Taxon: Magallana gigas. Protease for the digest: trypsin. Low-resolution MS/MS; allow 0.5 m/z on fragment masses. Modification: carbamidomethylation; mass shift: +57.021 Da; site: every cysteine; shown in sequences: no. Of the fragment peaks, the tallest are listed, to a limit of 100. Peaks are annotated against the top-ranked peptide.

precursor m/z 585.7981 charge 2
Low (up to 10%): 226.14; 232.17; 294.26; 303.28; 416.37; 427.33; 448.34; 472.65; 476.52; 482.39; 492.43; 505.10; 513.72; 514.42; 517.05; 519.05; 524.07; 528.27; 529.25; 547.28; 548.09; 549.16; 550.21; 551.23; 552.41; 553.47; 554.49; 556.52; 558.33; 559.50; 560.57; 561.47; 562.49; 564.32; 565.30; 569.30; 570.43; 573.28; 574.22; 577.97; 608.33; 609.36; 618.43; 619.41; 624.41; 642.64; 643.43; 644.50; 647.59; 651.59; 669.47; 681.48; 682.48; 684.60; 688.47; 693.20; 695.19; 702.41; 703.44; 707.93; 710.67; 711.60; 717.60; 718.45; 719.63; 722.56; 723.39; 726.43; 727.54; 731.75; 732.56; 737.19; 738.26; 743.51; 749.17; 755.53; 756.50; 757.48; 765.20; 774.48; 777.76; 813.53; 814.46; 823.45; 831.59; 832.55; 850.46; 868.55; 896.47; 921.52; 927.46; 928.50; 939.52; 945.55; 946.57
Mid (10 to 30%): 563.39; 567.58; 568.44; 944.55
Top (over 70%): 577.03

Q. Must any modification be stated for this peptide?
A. No.

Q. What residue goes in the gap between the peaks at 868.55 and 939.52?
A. The gap amounts to 70.97; the matching residue is alanine (A) at residue mass 71.04.

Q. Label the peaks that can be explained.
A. 226.14 b3-H2O, 232.17 y2, 303.28 y3, 416.37 y4, 563.39 y5, 564.32 y5 M+1, 577.03 precursor-H2O++, 608.33 b6, 726.43 y6, 727.54 y6 M+1, 813.53 y7, 814.46 y7 M+1, 850.46 b8-H2O, 868.55 b8, 921.52 b9-H2O, 927.46 y8, 928.50 y8 M+1, 939.52 b9

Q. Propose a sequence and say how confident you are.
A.
1. GSVNSYFLAGR | 99%

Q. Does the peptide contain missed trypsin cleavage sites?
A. There are none.

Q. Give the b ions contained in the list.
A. b6, b8 and b9.

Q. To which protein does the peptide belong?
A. Sodium/glucose cotransporter 4 (A0A8W8KQR9), residues 36 to 46; it is shared, with other genes numbering 1.

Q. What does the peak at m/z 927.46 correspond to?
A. At m/z 927.46: y8, corresponding to the last 8 residues (NSYFLAGR), charge 1+.